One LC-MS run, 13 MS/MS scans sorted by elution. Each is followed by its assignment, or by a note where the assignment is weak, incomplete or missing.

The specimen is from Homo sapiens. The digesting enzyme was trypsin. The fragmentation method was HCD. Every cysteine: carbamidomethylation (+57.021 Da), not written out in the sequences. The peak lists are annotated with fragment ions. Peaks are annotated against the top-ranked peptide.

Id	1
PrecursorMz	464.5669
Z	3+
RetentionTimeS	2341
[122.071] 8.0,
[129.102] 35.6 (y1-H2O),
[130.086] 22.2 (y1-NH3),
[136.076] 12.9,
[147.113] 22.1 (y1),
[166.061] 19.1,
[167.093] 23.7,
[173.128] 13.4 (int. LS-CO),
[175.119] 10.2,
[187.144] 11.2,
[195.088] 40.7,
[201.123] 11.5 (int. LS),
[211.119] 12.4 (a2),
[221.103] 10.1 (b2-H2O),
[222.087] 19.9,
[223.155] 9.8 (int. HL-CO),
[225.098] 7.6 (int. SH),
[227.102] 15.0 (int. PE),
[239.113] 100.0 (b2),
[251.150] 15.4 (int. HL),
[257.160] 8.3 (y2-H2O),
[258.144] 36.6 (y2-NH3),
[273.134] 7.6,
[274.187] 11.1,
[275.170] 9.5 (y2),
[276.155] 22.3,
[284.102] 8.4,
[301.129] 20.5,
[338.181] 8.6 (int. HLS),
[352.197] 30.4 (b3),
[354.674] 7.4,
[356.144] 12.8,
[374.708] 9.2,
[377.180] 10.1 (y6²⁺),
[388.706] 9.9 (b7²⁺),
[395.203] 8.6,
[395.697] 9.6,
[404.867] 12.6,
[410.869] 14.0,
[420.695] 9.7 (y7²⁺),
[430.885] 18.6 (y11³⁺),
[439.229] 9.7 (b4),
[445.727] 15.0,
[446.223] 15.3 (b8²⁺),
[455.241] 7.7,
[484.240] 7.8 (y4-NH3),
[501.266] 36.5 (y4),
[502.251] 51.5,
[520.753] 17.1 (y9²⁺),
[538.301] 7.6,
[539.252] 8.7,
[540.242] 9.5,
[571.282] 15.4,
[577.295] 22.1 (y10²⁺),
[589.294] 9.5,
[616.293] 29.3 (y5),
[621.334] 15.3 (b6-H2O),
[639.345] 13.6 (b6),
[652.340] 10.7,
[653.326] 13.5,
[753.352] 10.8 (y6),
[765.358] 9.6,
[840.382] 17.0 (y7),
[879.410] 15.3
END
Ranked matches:
1. THLSLSHN(+0.98)PEQK | 0.65
2. THLSLSHNPEQ(+0.98)K | 0.35
Protein match: C-1-tetrahydrofolate synthase, cytoplasmic (MTHFD1, P11586)

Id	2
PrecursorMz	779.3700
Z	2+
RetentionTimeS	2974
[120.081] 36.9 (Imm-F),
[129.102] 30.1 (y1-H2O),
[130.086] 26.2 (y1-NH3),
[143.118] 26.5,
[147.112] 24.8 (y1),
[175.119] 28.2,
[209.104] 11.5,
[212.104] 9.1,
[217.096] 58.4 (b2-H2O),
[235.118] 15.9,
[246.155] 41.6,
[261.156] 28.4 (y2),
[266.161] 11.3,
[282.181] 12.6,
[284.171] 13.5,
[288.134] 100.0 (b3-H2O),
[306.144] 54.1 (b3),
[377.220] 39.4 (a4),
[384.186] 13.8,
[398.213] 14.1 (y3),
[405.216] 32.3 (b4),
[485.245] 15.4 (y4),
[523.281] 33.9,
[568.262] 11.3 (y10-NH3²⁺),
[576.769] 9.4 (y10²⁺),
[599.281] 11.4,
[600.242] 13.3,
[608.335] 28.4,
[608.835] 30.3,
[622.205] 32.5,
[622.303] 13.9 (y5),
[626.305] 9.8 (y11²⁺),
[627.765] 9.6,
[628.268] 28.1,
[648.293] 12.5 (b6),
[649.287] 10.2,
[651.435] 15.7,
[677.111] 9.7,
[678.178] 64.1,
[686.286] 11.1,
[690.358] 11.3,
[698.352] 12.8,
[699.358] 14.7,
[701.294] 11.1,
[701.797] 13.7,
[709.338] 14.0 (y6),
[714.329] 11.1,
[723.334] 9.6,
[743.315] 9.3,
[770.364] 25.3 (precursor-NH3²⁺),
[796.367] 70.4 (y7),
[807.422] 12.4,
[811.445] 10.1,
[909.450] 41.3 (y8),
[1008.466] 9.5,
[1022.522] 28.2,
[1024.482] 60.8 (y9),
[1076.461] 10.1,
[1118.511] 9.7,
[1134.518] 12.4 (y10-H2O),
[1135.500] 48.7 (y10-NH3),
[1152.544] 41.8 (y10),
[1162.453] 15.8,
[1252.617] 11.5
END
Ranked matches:
1. FSAVQDISSHSHNK at M+1 | 0.90
Modified residues: none
Monoisotopic mass: 1555.7379 Da
Intensity explained: 55%
Backbone bonds with an ion: 11 of 13
Protein match: Abnormal spindle-like microcephaly-associated protein (ASPM, Q8IZT6)

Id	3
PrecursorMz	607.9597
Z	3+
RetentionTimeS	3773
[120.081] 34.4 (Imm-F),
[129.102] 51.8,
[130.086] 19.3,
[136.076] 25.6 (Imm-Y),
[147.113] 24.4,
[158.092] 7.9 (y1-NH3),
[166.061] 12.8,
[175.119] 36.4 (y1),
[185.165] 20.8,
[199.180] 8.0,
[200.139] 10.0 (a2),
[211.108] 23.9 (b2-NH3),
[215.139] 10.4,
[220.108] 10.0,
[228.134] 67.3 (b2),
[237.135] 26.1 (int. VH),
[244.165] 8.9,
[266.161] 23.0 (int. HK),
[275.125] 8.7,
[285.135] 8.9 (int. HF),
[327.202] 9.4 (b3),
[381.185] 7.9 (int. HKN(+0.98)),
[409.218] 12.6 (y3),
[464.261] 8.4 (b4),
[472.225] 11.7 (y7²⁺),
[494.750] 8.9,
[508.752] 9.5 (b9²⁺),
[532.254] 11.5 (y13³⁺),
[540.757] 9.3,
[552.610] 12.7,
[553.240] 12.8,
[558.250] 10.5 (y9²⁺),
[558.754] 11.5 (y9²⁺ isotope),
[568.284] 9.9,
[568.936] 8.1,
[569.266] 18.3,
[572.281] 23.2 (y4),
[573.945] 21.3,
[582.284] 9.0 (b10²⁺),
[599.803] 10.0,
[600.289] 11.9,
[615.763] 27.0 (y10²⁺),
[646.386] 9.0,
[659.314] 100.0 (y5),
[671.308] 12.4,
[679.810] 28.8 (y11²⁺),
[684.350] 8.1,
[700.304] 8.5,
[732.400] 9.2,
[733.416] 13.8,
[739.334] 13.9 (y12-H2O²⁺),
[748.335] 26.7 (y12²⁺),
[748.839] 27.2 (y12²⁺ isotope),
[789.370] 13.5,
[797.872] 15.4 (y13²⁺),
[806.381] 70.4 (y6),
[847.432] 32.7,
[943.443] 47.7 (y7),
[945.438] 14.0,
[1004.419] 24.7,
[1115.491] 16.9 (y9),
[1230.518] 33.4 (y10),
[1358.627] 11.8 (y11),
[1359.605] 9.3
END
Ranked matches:
1. VQVHKN(+0.98)GDHFSYFSR | 0.99
Modified residues: deamidation on N6
Monoisotopic mass: 1820.8594 Da
Intensity explained: 64%
Backbone bonds with an ion: 11 of 14
Protein match: DNA ligase 3 (LIG3, P49916)

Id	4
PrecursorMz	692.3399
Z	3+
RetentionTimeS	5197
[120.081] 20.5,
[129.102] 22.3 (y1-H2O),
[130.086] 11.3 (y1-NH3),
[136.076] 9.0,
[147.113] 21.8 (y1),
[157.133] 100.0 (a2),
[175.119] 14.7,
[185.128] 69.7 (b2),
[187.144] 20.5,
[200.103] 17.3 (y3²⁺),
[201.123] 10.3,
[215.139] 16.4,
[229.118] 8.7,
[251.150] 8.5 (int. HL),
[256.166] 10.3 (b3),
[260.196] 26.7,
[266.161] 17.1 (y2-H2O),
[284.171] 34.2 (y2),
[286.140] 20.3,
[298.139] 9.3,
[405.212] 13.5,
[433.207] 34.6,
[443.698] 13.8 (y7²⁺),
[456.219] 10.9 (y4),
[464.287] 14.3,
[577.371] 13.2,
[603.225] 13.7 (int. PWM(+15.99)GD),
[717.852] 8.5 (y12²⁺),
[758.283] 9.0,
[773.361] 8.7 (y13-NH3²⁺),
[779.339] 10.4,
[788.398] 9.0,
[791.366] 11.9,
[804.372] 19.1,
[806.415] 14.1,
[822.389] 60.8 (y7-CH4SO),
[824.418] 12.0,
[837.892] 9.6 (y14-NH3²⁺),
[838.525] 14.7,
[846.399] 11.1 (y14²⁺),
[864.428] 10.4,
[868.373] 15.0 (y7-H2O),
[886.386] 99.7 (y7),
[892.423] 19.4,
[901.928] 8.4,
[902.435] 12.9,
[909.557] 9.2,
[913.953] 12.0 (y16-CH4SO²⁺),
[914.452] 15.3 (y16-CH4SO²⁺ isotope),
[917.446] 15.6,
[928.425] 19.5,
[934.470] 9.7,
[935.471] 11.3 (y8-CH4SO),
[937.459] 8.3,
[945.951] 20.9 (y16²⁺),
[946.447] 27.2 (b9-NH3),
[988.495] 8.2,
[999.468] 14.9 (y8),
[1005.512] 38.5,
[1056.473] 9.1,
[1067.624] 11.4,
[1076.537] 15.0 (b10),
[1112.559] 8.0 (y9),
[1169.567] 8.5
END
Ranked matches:
1. ALAQEQGQHLIPWM(+15.99)GDHK | 0.99
Modified residues: oxidation on M14
Monoisotopic mass: 2074.0054 Da
Intensity explained: 57%
Backbone bonds with an ion: 11 of 17
Protein match: Splicing factor, suppressor of white-apricot homolog (SFSWAP, Q12872)

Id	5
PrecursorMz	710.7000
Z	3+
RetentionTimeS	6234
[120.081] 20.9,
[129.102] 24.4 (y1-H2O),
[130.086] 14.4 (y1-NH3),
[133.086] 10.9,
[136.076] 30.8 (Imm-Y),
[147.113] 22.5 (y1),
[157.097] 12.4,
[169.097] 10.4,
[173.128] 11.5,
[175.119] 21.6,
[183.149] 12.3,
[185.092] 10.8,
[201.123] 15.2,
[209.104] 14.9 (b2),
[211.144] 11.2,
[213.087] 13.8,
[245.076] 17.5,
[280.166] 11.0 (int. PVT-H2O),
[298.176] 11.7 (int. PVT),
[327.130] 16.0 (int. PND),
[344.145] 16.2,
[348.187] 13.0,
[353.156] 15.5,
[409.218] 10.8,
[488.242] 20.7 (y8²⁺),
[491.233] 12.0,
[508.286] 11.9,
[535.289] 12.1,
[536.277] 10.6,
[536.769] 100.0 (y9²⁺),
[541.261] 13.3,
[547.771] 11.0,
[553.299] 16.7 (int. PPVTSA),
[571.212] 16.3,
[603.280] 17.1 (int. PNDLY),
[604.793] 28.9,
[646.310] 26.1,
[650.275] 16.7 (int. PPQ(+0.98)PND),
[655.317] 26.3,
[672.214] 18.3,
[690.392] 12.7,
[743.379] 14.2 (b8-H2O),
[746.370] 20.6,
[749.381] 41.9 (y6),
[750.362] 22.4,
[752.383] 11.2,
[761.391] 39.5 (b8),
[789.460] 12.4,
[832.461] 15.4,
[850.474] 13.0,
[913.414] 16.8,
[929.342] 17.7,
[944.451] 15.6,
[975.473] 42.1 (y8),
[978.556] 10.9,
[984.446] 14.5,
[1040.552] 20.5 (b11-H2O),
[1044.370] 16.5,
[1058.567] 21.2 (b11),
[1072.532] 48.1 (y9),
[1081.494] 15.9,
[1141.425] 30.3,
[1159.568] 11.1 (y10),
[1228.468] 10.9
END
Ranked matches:
1. AHPPVTSAPLSPPQ(+0.98)PNDLYK | 0.80
2. AHPPVTSAPLSPPQPN(+0.98)DLYK | 0.10
Protein match: Angiomotin (AMOT, Q4VCS5)

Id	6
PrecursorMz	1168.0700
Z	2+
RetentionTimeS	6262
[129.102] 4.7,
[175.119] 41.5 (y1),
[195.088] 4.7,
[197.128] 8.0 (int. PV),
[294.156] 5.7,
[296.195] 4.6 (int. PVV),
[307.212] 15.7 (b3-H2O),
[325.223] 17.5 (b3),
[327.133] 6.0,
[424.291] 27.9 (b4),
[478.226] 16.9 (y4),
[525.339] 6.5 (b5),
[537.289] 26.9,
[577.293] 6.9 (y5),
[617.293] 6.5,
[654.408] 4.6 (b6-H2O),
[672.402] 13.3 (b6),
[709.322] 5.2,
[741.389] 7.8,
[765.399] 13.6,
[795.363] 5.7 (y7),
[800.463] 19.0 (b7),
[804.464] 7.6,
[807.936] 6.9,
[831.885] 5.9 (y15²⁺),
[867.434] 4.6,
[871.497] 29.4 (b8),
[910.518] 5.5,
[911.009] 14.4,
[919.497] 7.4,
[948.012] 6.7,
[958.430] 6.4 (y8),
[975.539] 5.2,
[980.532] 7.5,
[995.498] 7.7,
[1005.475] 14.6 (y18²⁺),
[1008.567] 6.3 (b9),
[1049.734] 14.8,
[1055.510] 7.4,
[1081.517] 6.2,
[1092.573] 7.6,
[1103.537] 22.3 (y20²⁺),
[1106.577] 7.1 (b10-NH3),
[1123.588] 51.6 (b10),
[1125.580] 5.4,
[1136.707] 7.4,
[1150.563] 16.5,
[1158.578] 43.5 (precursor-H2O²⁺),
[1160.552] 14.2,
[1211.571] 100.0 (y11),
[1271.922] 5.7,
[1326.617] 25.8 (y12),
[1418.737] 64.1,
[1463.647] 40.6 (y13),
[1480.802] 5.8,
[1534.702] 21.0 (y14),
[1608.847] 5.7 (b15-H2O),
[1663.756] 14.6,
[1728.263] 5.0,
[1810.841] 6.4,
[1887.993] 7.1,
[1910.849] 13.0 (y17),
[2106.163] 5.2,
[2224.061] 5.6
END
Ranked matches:
1. KPVVTFQAHDGPVYSMVSTDR at M+1 | 0.90
Modified residues: none
Monoisotopic mass: 2333.1474 Da
Intensity explained: 62%
Backbone bonds with an ion: 14 of 20
Protein match: THO complex subunit 6 (THOC6, Q86W42)

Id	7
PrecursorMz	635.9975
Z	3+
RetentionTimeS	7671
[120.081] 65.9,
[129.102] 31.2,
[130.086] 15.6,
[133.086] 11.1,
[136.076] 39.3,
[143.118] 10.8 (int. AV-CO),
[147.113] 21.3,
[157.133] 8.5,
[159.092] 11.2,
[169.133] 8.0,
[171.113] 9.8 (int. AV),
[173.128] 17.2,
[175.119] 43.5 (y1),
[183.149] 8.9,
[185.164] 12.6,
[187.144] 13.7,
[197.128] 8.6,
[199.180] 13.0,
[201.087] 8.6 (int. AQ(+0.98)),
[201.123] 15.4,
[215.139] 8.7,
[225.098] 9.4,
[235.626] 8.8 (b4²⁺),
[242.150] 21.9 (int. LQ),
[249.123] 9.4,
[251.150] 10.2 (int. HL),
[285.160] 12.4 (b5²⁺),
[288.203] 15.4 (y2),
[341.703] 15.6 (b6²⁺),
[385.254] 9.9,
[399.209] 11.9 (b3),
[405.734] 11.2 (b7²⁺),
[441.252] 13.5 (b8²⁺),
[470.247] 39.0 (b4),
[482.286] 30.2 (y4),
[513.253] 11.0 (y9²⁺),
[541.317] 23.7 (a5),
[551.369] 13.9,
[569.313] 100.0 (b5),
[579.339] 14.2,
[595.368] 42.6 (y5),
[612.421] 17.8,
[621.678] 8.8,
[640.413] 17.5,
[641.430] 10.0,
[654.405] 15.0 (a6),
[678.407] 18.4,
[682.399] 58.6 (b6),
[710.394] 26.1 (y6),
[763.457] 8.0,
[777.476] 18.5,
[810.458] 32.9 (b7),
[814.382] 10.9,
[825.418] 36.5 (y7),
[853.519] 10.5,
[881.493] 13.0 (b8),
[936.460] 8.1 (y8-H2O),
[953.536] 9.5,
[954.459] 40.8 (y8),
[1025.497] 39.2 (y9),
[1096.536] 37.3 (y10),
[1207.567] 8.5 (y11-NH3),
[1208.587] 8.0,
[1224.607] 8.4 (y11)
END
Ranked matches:
1. RQNAVLQAAQ(+0.98)DDLGHLR | 0.99
Modified residues: deamidation on Q10
Monoisotopic mass: 1904.9817 Da
Intensity explained: 60%
Backbone bonds with an ion: 13 of 16
Protein match: Rab GTPase-binding effector protein 1 (RABEP1, Q15276)

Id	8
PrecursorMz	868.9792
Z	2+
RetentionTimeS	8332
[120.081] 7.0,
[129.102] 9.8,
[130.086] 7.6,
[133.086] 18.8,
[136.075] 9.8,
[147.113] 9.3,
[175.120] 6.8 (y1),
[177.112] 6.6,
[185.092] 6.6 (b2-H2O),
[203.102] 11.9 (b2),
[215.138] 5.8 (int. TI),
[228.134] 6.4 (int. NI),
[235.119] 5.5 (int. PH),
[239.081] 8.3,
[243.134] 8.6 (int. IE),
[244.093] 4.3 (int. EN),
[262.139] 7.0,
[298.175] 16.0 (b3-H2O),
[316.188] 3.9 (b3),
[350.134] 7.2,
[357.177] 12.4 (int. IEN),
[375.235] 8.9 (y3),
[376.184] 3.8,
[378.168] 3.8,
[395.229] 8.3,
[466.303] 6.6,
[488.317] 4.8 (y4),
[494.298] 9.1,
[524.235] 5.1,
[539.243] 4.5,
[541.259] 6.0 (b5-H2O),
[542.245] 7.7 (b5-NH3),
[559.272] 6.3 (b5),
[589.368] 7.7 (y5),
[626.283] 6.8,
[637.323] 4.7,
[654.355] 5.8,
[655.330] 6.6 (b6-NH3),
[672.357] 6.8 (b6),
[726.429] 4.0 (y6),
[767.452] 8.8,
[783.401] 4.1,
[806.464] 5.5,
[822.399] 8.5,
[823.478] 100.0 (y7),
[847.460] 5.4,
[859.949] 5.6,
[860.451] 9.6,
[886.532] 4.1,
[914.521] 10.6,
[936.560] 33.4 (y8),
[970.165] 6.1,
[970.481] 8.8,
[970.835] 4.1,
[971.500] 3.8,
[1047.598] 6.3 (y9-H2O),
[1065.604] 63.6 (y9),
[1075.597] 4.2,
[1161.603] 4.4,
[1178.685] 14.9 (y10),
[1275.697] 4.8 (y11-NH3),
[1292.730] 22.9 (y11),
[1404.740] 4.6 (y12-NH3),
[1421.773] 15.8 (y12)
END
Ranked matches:
1. TTIENIQ(+0.98)LPHTLLSR | 0.99
Modified residues: deamidation on Q7
Monoisotopic mass: 1735.9468 Da
Intensity explained: 63%
Backbone bonds with an ion: 12 of 14
Protein match: DNA replication licensing factor MCM4 (MCM4, P33991)

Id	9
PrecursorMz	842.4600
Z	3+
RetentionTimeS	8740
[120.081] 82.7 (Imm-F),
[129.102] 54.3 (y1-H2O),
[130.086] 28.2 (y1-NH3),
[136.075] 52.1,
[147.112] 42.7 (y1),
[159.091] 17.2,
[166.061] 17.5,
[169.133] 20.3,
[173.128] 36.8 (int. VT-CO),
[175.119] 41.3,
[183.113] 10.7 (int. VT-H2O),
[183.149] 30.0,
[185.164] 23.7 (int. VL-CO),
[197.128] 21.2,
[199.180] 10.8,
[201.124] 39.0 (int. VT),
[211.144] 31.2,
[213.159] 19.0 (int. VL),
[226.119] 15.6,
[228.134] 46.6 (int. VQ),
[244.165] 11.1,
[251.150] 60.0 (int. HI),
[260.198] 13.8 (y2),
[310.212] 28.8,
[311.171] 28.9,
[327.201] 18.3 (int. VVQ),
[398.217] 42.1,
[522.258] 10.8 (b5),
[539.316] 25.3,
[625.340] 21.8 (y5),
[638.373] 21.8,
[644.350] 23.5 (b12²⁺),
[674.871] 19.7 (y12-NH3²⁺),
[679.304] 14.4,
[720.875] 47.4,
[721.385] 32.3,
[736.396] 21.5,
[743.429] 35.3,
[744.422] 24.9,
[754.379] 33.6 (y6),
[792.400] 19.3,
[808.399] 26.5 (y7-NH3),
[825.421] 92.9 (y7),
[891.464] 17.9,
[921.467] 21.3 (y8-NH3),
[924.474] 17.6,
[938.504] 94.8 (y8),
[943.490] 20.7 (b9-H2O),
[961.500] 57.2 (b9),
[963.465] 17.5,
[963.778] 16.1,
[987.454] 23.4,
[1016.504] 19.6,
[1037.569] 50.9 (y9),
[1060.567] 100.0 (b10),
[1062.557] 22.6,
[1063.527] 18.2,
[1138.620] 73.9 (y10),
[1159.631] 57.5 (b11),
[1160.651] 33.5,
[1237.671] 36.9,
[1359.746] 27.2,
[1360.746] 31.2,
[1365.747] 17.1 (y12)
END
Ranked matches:
1. FSTSVKPDVVVQVTVLAENNHIK at M+1 | 0.90
Modified residues: none
Monoisotopic mass: 2523.3697 Da
Intensity explained: 57%
Backbone bonds with an ion: 13 of 22
Protein match: Phosphorylase b kinase regulatory subunit alpha, liver isoform (PHKA2, P46019)

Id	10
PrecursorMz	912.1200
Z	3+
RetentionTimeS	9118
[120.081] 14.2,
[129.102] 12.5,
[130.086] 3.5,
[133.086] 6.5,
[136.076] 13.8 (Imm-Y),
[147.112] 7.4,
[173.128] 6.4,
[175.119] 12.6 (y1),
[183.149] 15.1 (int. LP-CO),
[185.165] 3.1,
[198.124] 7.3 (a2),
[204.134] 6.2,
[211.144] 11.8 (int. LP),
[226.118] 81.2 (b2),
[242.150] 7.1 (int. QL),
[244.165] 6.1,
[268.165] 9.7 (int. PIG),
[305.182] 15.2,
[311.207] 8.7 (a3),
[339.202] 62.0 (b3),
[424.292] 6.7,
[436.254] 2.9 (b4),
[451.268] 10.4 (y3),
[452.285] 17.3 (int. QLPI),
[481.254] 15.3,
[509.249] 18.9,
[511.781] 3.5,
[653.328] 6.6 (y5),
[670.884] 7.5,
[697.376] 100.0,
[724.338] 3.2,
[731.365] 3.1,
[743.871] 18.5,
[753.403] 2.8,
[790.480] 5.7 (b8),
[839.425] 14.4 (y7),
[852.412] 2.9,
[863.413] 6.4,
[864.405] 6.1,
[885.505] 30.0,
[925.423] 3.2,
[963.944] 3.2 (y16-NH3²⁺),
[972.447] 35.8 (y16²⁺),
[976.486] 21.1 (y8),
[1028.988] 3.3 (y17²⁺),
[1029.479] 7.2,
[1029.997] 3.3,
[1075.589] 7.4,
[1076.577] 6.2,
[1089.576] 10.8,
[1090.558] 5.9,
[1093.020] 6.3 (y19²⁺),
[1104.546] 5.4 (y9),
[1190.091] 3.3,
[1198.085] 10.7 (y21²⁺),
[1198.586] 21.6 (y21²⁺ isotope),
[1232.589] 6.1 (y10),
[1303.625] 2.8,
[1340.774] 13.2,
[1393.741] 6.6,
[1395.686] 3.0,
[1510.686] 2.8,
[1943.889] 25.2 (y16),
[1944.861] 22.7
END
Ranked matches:
1. PQLPIGAIPSSYNYQQHSVSDYLR at M+1 | 0.90
Modified residues: none
Monoisotopic mass: 2732.3558 Da
Intensity explained: 51%
Backbone bonds with an ion: 13 of 23
Protein match: AT-rich interactive domain-containing protein 2 (ARID2, Q68CP9)

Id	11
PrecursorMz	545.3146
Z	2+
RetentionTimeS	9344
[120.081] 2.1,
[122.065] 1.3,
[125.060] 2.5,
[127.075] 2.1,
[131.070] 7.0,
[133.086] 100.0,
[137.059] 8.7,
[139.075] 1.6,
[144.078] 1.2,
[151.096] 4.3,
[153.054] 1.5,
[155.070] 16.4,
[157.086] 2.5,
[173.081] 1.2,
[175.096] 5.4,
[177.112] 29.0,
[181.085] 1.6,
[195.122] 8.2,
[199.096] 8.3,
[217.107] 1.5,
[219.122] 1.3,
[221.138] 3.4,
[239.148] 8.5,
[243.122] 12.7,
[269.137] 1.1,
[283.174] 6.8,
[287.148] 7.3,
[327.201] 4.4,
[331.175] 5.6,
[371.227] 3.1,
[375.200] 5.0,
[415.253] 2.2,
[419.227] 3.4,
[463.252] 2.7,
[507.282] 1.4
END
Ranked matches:
1. CWRKKRR | 0.60

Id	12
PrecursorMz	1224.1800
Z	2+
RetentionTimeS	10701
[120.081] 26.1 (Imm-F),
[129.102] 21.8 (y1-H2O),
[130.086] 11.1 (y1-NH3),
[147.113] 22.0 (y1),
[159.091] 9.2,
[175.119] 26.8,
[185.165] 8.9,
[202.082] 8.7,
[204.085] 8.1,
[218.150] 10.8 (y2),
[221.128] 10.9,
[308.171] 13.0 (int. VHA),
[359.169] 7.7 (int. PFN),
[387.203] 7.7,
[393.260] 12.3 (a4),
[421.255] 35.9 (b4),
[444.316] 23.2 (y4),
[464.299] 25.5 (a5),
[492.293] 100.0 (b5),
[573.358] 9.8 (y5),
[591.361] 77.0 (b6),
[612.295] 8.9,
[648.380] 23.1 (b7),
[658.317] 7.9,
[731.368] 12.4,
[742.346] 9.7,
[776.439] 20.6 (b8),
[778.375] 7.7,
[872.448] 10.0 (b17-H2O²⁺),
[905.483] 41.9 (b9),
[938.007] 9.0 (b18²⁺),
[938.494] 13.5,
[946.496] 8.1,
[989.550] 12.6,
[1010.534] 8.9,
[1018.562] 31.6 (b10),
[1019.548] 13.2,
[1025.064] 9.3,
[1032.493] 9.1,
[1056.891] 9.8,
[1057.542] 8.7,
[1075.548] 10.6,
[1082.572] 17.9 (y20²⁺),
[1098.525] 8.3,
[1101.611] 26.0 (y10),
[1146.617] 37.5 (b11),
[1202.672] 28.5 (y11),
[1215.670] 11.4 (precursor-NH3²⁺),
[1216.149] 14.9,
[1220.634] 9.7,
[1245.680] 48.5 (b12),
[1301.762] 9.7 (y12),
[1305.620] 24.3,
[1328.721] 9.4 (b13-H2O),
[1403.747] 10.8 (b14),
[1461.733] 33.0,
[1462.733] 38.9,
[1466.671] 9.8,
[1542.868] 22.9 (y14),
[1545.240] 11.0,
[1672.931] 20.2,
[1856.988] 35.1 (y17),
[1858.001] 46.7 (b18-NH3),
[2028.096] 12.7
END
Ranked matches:
1. AIVHAVGQELQVTGPFNLQ(+0.98)LIAK | 0.98
Modified residues: deamidation on Q19
Monoisotopic mass: 2446.3584 Da
Intensity explained: 67%
Backbone bonds with an ion: 16 of 22
Protein match: Multifunctional protein CAD (CAD, P27708)

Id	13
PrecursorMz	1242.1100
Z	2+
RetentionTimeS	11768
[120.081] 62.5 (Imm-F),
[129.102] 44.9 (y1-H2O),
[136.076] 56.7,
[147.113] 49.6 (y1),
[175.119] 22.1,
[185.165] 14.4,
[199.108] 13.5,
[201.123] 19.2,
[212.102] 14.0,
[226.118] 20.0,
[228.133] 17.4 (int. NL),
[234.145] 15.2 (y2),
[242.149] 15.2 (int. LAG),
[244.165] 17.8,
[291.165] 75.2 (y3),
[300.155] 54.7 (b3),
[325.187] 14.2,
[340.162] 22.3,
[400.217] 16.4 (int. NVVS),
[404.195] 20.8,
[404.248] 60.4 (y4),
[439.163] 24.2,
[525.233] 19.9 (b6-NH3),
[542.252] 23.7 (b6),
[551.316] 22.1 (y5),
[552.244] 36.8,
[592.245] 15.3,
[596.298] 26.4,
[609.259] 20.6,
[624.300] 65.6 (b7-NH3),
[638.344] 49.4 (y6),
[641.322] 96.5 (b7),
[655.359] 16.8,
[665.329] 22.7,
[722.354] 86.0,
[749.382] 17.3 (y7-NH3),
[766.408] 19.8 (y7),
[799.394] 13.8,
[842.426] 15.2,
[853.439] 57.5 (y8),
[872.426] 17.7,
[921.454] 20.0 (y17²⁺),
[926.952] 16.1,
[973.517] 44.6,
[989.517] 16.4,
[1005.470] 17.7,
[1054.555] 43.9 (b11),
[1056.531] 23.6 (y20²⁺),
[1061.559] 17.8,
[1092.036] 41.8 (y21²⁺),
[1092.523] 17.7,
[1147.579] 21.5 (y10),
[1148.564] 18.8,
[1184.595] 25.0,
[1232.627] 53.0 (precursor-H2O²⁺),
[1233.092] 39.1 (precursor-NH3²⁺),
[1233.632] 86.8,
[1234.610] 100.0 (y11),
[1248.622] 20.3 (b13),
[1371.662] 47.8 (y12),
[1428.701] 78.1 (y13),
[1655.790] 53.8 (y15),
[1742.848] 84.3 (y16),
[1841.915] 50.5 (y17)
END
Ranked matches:
1. DALAGNVVSNLGHSFFSQSFLGSK at M+1 | 0.90
Modified residues: none
Monoisotopic mass: 2481.2288 Da
Intensity explained: 65%
Backbone bonds with an ion: 18 of 23
Protein match: Zinc finger FYVE domain-containing protein 9 (ZFYVE9, O95405)